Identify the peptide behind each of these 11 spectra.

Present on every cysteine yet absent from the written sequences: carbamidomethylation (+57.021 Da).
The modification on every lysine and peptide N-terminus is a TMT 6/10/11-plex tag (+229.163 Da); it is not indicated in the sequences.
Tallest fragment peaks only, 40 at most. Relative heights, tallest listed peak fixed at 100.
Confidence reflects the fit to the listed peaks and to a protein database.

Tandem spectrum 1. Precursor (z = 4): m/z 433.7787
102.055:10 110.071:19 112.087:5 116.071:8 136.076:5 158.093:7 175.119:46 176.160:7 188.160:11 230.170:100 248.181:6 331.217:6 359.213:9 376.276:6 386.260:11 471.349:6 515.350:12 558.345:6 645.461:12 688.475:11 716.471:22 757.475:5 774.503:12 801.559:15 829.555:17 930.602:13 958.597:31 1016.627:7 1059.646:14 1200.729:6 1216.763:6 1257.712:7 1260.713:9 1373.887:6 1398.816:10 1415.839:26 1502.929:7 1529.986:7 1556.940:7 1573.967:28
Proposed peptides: {"EKLEELKR": "very high"}
PTMs: only the fixed ones; Error: -0.4 ppm; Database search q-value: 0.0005; Observed mass: 1731.086 Da; Order not fixed by the main ion series: none
Assigned peaks:
102.055 10 imm(E)
110.071 19 unassigned
112.087 5 imm(R-NH3)
116.071 8 unassigned
136.076 5 unassigned
158.093 7 y1-NH3
175.119 46 y1
176.160 7 unassigned
188.160 11 unassigned
230.170 100 intact tag
248.181 6 unassigned
331.217 6 a1
359.213 9 b1
376.276 6 unassigned
386.260 11 unassigned
471.349 6 int KL
515.350 12 y2-NH3
558.345 6 unassigned
645.461 12 y3
688.475 11 a2
716.471 22 b2
757.475 5 y4-NH3
774.503 12 y4
801.559 15 a3
829.555 17 b3
930.602 13 a4
958.597 31 b4
1016.627 7 y6
1059.646 14 unassigned
1200.729 6 b6
1216.763 6 unassigned
1257.712 7 unassigned
1260.713 9 unassigned
1373.887 6 y7
1398.816 10 unassigned
1415.839 26 unassigned
1502.929 7 unassigned
1529.986 7 unassigned
1556.940 7 unassigned
1573.967 28 unassigned

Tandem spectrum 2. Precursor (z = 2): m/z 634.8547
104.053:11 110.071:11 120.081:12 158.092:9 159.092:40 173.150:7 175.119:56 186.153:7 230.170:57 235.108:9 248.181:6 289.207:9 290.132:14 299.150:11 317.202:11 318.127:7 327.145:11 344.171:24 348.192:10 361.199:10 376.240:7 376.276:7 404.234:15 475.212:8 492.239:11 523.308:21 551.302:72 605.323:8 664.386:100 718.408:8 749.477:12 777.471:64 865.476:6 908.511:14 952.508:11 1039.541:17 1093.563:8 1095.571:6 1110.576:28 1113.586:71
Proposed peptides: {"SSFLIMWR": "very high"}
PTMs: only the fixed ones; Error: -0.1 ppm; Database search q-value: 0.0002; Observed mass: 1267.695 Da; Order not fixed by the main ion series: none
Assigned peaks:
104.053 11 imm(M)
110.071 11 unassigned
120.081 12 imm(F)
158.092 9 y1-NH3
159.092 40 imm(W)
173.150 7 unassigned
175.119 56 y1
186.153 7 unassigned
230.170 57 intact tag
235.108 9 int SF
248.181 6 unassigned
289.207 9 a1
290.132 14 int MW-CO
299.150 11 unassigned
317.202 11 b1
318.127 7 int MW
327.145 11 unassigned
344.171 24 y2-NH3
348.192 10 int SFL
361.199 10 y2
376.240 7 a2
376.276 7 unassigned
404.234 15 b2
475.212 8 y3-NH3
492.239 11 y3
523.308 21 a3
551.302 72 b3
605.323 8 y4
664.386 100 b4
718.408 8 y5
749.477 12 a5
777.471 64 b5
865.476 6 y6
908.511 14 b6
952.508 11 y7
1039.541 17 unassigned
1093.563 8 unassigned
1095.571 6 unassigned
1110.576 28 unassigned
1113.586 71 unassigned

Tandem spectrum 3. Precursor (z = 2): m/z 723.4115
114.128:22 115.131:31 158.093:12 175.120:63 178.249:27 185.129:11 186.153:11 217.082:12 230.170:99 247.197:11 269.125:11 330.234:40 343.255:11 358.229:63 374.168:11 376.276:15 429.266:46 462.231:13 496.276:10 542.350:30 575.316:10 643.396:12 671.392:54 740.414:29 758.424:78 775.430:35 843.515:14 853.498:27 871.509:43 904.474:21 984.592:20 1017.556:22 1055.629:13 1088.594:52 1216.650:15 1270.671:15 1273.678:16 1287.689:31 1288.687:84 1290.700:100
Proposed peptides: {"QALESILASER": "very high"}
PTMs: only the fixed ones; Error: -0.3 ppm; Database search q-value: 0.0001; Observed mass: 1444.808 Da; Order not fixed by the main ion series: S9-E10
Assigned peaks:
114.128 22 unassigned
115.131 31 unassigned
158.093 12 y1-NH3
175.120 63 y1
178.249 27 unassigned
185.129 11 int AL
186.153 11 unassigned
217.082 12 int ES
230.170 99 intact tag
247.197 11 unassigned
269.125 11 unassigned
330.234 40 a1
343.255 11 unassigned
358.229 63 b1
374.168 11 y3-NH3
376.276 15 unassigned
429.266 46 b2
462.231 13 y4
496.276 10 unassigned
542.350 30 b3
575.316 10 y5
643.396 12 a4
671.392 54 b4
740.414 29 b5-H2O
758.424 78 b5
775.430 35 y7
843.515 14 a6
853.498 27 b6-H2O
871.509 43 b6
904.474 21 y8
984.592 20 b7
1017.556 22 y9
1055.629 13 b8
1088.594 52 y10
1216.650 15 unassigned
1270.671 15 unassigned
1273.678 16 unassigned
1287.689 31 unassigned
1288.687 84 unassigned
1290.700 100 unassigned

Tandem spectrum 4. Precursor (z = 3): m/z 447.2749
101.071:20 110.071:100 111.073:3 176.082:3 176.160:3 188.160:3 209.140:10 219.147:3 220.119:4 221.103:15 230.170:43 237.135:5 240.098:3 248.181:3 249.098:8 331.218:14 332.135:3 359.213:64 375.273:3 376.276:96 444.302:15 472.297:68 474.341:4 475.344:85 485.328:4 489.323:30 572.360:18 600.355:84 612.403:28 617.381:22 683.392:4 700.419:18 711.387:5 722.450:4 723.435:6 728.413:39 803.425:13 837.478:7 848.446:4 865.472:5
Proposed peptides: {"ELQQHVK": "very high"}
PTMs: only the fixed ones; Error: +0.3 ppm; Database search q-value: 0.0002; Observed mass: 1338.803 Da; Order not fixed by the main ion series: none
Assigned peaks:
101.071 20 imm(Q)
110.071 100 imm(H)
111.073 3 imm(H) isotope
176.082 3 unassigned
176.160 3 unassigned
188.160 3 unassigned
209.140 10 int HV-CO
219.147 3 unassigned
220.119 4 unassigned
221.103 15 unassigned
230.170 43 intact tag
237.135 5 int HV
240.098 3 unassigned
248.181 3 unassigned
249.098 8 unassigned
331.218 14 a1
332.135 3 unassigned
359.213 64 b1
375.273 3 unassigned
376.276 96 y1
444.302 15 a2
472.297 68 b2
474.341 4 unassigned
475.344 85 y2
485.328 4 unassigned
489.323 30 unassigned
572.360 18 a3
600.355 84 b3
612.403 28 y3
617.381 22 unassigned
683.392 4 unassigned
700.419 18 a4
711.387 5 b4-NH3
722.450 4 y4-H2O
723.435 6 y4-NH3
728.413 39 b4
803.425 13 unassigned
837.478 7 a5
848.446 4 b5-NH3
865.472 5 b5

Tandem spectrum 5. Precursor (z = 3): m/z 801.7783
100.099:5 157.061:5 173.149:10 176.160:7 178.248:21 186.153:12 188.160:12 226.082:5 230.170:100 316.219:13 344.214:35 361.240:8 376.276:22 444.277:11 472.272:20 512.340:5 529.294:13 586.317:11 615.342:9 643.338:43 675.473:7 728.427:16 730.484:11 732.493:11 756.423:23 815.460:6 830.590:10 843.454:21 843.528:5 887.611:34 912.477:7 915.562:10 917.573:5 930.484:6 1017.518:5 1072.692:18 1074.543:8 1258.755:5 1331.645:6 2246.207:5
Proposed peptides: {"NQGGGLSSSGAGEGQGPKK": "very high"}
PTMs: only the fixed ones; Error: +0.3 ppm; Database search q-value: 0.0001; Observed mass: 2402.313 Da; Order not fixed by the main ion series: G12-E13, G14-Q15, P17-K18
Assigned peaks:
100.099 5 unassigned
157.061 5 unassigned
173.149 10 unassigned
176.160 7 unassigned
178.248 21 unassigned
186.153 12 unassigned
188.160 12 unassigned
226.082 5 unassigned
230.170 100 intact tag
316.219 13 a1
344.214 35 b1
361.240 8 unassigned
376.276 22 y1
444.277 11 a2
472.272 20 b2
512.340 5 int GPK
529.294 13 b3
586.317 11 b4
615.342 9 a5
643.338 43 b5
675.473 7 unassigned
728.427 16 y11-H2O^2+
730.484 11 unassigned
732.493 11 unassigned
756.423 23 b6
815.460 6 y13-H2O^2+
830.590 10 y3
843.454 21 b7
843.528 5 unassigned
887.611 34 y4
912.477 7 b8-H2O
915.562 10 unassigned
917.573 5 unassigned
930.484 6 b8
1017.518 5 b9
1072.692 18 y6
1074.543 8 b10
1258.755 5 y8
1331.645 6 b13
2246.207 5 unassigned

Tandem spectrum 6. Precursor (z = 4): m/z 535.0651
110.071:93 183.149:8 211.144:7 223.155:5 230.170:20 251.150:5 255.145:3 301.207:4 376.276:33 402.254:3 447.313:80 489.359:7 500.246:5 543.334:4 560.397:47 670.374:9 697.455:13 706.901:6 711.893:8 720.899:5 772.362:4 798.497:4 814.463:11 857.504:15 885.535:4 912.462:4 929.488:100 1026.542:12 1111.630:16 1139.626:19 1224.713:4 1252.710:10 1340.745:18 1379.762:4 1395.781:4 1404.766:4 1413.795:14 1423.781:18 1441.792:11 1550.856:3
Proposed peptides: {"AELRDDPIISTHLAK": "very high"}
PTMs: only the fixed ones; Error: +0.2 ppm; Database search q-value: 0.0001; Observed mass: 2136.231 Da; Order not fixed by the main ion series: E2-L3, R4-D5
Assigned peaks:
110.071 93 imm(H)
183.149 8 int PI-CO
211.144 7 int PI
223.155 5 int HL-CO
230.170 20 intact tag
251.150 5 int HL
255.145 3 unassigned
301.207 4 b1
376.276 33 y1
402.254 3 a2
447.313 80 y2
489.359 7 unassigned
500.246 5 int LRDD
543.334 4 b3
560.397 47 y3
670.374 9 b10^2+
697.455 13 y4
706.901 6 unassigned
711.893 8 b11-H2O^2+
720.899 5 b11^2+
772.362 4 unassigned
798.497 4 y5
814.463 11 b5
857.504 15 unassigned
885.535 4 y6
912.462 4 b6-NH3
929.488 100 b6
1026.542 12 b7
1111.630 16 a8
1139.626 19 b8
1224.713 4 a9
1252.710 10 b9
1340.745 18 unassigned
1379.762 4 unassigned
1395.781 4 unassigned
1404.766 4 unassigned
1413.795 14 unassigned
1423.781 18 unassigned
1441.792 11 unassigned
1550.856 3 unassigned

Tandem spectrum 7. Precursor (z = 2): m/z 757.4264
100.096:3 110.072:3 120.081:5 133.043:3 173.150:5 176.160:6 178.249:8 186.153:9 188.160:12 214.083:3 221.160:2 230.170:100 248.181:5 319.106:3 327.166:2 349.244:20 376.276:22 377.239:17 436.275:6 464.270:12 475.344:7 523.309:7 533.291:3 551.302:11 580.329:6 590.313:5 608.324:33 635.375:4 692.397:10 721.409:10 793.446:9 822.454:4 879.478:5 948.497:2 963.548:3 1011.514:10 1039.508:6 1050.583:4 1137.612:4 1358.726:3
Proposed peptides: {"FSSGITGCVK": "very high"}
PTMs: only the fixed ones; Error: +0.4 ppm; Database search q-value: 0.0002; Observed mass: 1512.838 Da; Order not fixed by the main ion series: none
Assigned peaks:
100.096 3 unassigned
110.072 3 unassigned
120.081 5 imm(F)
133.043 3 imm(C(cam))
173.150 5 unassigned
176.160 6 unassigned
178.249 8 unassigned
186.153 9 unassigned
188.160 12 unassigned
214.083 3 unassigned
221.160 2 unassigned
230.170 100 intact tag
248.181 5 unassigned
319.106 3 int TGC
327.166 2 unassigned
349.244 20 a1
376.276 22 y1
377.239 17 b1
436.275 6 a2
464.270 12 b2
475.344 7 y2
523.309 7 a3
533.291 3 b3-H2O
551.302 11 b3
580.329 6 a4
590.313 5 b4-H2O
608.324 33 b4
635.375 4 y3
692.397 10 y4
721.409 10 b5
793.446 9 y5
822.454 4 b6
879.478 5 b7
948.497 2 unassigned
963.548 3 y7
1011.514 10 a8
1039.508 6 b8
1050.583 4 y8
1137.612 4 y9
1358.726 3 unassigned

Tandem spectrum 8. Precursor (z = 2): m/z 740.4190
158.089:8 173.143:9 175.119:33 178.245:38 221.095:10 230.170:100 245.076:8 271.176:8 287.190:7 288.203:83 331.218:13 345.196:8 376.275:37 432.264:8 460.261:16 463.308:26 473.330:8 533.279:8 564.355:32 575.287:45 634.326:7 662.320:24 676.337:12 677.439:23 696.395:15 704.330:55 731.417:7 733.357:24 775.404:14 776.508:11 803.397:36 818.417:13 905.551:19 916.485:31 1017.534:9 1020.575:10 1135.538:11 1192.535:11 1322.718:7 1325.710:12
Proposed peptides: {"TEDEVLTSK": "very high"}
PTMs: only the fixed ones; Error: +0.0 ppm; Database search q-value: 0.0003; Observed mass: 1478.823 Da; Order not fixed by the main ion series: none
Assigned peaks:
158.089 8 unassigned
173.143 9 unassigned
175.119 33 unassigned
178.245 38 unassigned
221.095 10 unassigned
230.170 100 intact tag
245.076 8 int ED
271.176 8 unassigned
287.190 7 unassigned
288.203 83 unassigned
331.218 13 b1
345.196 8 unassigned
376.275 37 y1
432.264 8 a2
460.261 16 b2
463.308 26 y2
473.330 8 unassigned
533.279 8 unassigned
564.355 32 y3
575.287 45 b3
634.326 7 unassigned
662.320 24 unassigned
676.337 12 a4
677.439 23 y4
696.395 15 unassigned
704.330 55 b4
731.417 7 p-H2O^2+
733.357 24 unassigned
775.404 14 a5
776.508 11 y5
803.397 36 b5
818.417 13 unassigned
905.551 19 y6
916.485 31 b6
1017.534 9 b7
1020.575 10 y7
1135.538 11 unassigned
1192.535 11 unassigned
1322.718 7 unassigned
1325.710 12 unassigned

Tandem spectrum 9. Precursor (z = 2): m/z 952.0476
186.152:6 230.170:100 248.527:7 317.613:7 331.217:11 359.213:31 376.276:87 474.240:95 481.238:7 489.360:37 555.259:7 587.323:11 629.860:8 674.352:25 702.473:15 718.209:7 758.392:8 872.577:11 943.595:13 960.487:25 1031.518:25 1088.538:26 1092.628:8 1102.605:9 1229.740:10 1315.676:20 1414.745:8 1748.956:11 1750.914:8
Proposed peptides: {"EDLSGTQAGLNVIK": "very high"}
PTMs: only the fixed ones; Error: -1.1 ppm; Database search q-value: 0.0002; Observed mass: 1902.081 Da; Order not fixed by the main ion series: G5-Q7
Assigned peaks:
186.152 6 unassigned
230.170 100 intact tag
248.527 7 unassigned
317.613 7 unassigned
331.217 11 a1
359.213 31 b1
376.276 87 y1
474.240 95 b2
481.238 7 unassigned
489.360 37 y2
555.259 7 unassigned
587.323 11 b3
629.860 8 unassigned
674.352 25 b4
702.473 15 y4
718.209 7 unassigned
758.392 8 unassigned
872.577 11 y6
943.595 13 unassigned
960.487 25 b7
1031.518 25 b8
1088.538 26 b9
1092.628 8 unassigned
1102.605 9 unassigned
1229.740 10 y10
1315.676 20 b11
1414.745 8 b12
1748.956 11 unassigned
1750.914 8 unassigned

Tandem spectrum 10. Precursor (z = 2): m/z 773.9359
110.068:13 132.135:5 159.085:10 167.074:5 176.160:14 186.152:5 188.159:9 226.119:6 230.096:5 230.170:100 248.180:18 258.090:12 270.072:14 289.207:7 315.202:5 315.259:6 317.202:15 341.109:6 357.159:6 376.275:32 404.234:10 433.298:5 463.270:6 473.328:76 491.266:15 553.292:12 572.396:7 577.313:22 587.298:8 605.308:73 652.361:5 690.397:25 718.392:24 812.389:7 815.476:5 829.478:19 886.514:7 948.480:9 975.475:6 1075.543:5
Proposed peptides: {"SSSNIPCVPK": "very high"}
PTMs: only the fixed ones; Error: -1.2 ppm; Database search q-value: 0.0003; Observed mass: 1545.857 Da; Order not fixed by the main ion series: P6-C7
Assigned peaks:
110.068 13 unassigned
132.135 5 unassigned
159.085 10 unassigned
167.074 5 unassigned
176.160 14 unassigned
186.152 5 unassigned
188.159 9 unassigned
226.119 6 unassigned
230.096 5 int PC-CO
230.170 100 intact tag
248.180 18 unassigned
258.090 12 int PC
270.072 14 unassigned
289.207 7 a1
315.202 5 unassigned
315.259 6 unassigned
317.202 15 b1
341.109 6 unassigned
357.159 6 int PCV
376.275 32 y1
404.234 10 b2
433.298 5 unassigned
463.270 6 a3
473.328 76 y2
491.266 15 b3
553.292 12 unassigned
572.396 7 y3
577.313 22 a4
587.298 8 b4-H2O
605.308 73 b4
652.361 5 unassigned
690.397 25 a5
718.392 24 b5
812.389 7 unassigned
815.476 5 unassigned
829.478 19 y5
886.514 7 unassigned
948.480 9 unassigned
975.475 6 b7
1075.543 5 unassigned

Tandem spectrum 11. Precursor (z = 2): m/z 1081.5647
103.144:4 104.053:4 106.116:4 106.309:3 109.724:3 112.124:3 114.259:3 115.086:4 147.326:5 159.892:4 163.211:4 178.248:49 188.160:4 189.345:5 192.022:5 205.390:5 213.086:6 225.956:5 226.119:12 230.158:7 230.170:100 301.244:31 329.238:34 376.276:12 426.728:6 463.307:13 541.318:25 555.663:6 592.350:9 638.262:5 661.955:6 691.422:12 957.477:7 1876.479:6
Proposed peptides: {"VPDPQMSMENLVESK": "high"}
PTMs: only the fixed ones; Error: -0.8 ppm; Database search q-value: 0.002; Observed mass: 2161.115 Da; Order not fixed by the main ion series: P2-D3, P4-L11
Assigned peaks:
103.144 4 unassigned
104.053 4 imm(M)
106.116 4 unassigned
106.309 3 unassigned
109.724 3 unassigned
112.124 3 unassigned
114.259 3 unassigned
115.086 4 unassigned
147.326 5 unassigned
159.892 4 unassigned
163.211 4 unassigned
178.248 49 unassigned
188.160 4 unassigned
189.345 5 unassigned
192.022 5 unassigned
205.390 5 unassigned
213.086 6 unassigned
225.956 5 unassigned
226.119 12 unassigned
230.158 7 unassigned
230.170 100 intact tag
301.244 31 a1
329.238 34 b1
376.276 12 y1
426.728 6 unassigned
463.307 13 y2
541.318 25 b3
555.663 6 unassigned
592.350 9 y3
638.262 5 unassigned
661.955 6 unassigned
691.422 12 y4
957.477 7 unassigned
1876.479 6 unassigned

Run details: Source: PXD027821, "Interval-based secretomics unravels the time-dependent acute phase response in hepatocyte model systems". Taxon: Homo sapiens. The digestion used trypsin. Data were collected on Q Exactive.